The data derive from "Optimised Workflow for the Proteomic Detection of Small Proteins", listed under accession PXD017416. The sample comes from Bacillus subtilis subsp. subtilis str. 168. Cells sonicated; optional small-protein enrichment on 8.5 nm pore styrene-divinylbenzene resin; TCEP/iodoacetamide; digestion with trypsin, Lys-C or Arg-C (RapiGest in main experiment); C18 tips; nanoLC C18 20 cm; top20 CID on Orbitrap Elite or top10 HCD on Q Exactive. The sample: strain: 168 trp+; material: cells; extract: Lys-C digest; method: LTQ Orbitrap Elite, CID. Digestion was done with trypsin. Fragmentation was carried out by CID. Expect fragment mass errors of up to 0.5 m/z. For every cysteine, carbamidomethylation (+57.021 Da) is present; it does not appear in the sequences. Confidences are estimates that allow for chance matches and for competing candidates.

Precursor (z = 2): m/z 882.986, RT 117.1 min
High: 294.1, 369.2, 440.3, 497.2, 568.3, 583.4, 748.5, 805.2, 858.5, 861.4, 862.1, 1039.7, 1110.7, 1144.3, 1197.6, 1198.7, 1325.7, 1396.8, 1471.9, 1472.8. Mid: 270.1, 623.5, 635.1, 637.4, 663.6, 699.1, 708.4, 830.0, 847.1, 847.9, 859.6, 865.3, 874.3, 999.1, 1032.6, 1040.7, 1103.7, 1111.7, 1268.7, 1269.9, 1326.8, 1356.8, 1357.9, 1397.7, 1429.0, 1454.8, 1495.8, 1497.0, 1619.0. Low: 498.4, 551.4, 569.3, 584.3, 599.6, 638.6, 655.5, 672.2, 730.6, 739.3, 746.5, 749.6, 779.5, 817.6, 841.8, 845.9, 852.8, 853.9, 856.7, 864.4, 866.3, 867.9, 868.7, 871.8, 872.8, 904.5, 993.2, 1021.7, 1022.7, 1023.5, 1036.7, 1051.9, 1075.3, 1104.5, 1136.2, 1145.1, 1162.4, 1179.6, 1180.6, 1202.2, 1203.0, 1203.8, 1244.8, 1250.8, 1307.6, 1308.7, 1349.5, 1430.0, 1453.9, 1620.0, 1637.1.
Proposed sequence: (carb)-LIVAGASAYPRTIDFK - 90%
Calculated monoisotopic mass: 1763.9570 Da
Intensity explained: 71%
Backbone bonds with an ion: 13 of 15
Source protein: Serine hydroxymethyltransferase (glyA, P39148)
Neutral mass: 1763.957 Da
Residues the ladder does not order: Y9-P10, T12-I13
Assignments: 1471.9 (b14); 748.5 (y14^2); 1325.7 (y12); 1197.6 (y10); 1039.7 (y8); 1472.8 (b14 13C); 497.2 (b5); 369.2 (b3); 1396.8 (y13); 1110.7 (y9); 294.1 (y2); 568.3 (b6); 440.3 (b4); 805.2 (y15^2); 1198.7 (y10 13C); 858.5 (y7-H2O); 1397.7 (y13 13C); 1326.8 (y12 13C); 708.4 (b8-H2O); 699.1 (y13^2); 270.1 (b2); 1040.7 (y8 13C); 1454.8 (b14-NH3); 1111.7 (y9 13C); 1268.7 (y11); 1495.8 (y14); 859.6 (y7-H2O 13C); 1356.8 (b13); 637.4 (b7-H2O); 1497.0 (y14 13C); 1619.0 (b15); 623.5 (y5); 1269.9 (y11 13C); 1357.9 (b13 13C); 1308.7 (y12-NH3); 569.3 (b6 13C); 1250.8 (y11-H2O); 1307.6 (y12-H2O); 1179.6 (y10-H2O); 498.4 (b5 13C); 779.5 (y6); 655.5 (b7); 1620.0 (b15 13C); 1453.9 (b14-H2O)